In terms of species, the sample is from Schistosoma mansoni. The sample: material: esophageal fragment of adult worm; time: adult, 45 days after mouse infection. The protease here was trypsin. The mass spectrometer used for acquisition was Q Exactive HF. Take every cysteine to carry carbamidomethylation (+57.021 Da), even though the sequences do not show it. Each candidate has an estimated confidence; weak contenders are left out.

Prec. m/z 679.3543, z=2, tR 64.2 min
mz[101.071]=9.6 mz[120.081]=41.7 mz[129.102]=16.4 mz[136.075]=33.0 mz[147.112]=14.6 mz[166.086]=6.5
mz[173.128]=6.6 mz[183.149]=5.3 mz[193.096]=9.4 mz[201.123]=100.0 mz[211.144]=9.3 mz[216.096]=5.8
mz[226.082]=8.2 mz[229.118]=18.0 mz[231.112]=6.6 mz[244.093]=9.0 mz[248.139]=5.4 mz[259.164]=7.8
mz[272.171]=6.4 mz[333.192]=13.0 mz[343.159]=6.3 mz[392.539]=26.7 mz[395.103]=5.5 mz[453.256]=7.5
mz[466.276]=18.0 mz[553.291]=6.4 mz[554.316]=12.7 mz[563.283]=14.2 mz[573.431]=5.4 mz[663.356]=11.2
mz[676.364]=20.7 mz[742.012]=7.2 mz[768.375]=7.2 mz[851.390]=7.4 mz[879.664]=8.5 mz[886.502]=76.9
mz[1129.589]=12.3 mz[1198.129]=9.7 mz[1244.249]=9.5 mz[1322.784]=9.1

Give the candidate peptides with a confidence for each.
{"DINEPILTEWK": "secure"}

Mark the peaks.
147.112 y1, 333.192 y2, 563.283 y4, 676.364 y5, 886.502 y7, 1129.589 y9, 229.118 b2, 343.159 b3, 129.102 y1-H2O, 201.123 a2, 183.149 internal PI-CO, 211.144 internal PI, 216.096 internal NE-CO, 226.082 internal NE-H2O, 244.093 internal NE, 554.316 internal PILTE

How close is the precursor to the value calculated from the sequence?
The calculated m/z is 679.3535, so the error is +1.1 ppm.

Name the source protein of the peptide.
Mitochondrial genome maintenance exonuclease 1 (A0A3Q0KJI8), residues 162 to 172.